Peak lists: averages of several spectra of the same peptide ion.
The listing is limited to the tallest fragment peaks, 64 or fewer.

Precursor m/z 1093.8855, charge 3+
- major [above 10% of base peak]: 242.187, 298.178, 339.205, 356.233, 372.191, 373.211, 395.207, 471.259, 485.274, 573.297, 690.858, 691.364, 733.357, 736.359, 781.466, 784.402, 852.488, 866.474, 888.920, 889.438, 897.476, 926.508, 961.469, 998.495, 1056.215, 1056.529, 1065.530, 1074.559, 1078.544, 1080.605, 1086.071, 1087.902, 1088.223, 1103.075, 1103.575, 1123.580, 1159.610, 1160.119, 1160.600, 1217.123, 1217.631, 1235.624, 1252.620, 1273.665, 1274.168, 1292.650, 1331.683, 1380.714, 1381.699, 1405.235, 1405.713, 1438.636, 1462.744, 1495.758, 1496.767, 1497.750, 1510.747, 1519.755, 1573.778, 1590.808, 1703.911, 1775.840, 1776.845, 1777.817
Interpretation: LKN[+0.9840]DFDLDLPIAEWLDKEPELHEETLR - 0.99
Mods: deamidation on N3; Matched intensity: 45%; Protein: Protein translocase subunit SecA (secA, P10408); Order not fixed by the main ion series: L1-K2, N3-D6, P10-L15, P19-E20, H22-E23, E24-T25, L26-R27
Fragment assignments: y6 (784.40), y7 (897.48), y9 (1123.58), y10 (1252.62), y11 (1380.71), y11++ (690.86), y12 (1495.76), y18++ (1103.08), y19++ (1159.61), y20++ (1217.12), y21++ (1273.67), y25++ (1519.76), b2 (242.19), b23++ (1381.70), b25++ (1496.77), y10-NH3 (1235.62), y13-H2O (1590.81), y14-NH3++ (889.44), y25-H2O++ (1510.75), b3-H2O (339.21), prec-H2O+++ (1087.90), prec-NH3+++ (1088.22), y11++ isotope (691.36), y18++ isotope (1103.58), y19++ isotope (1160.12), y20++ isotope (1217.63), y21++ isotope (1274.17)

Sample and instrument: Sample species: Escherichia coli. Which fragmentation method? HCD.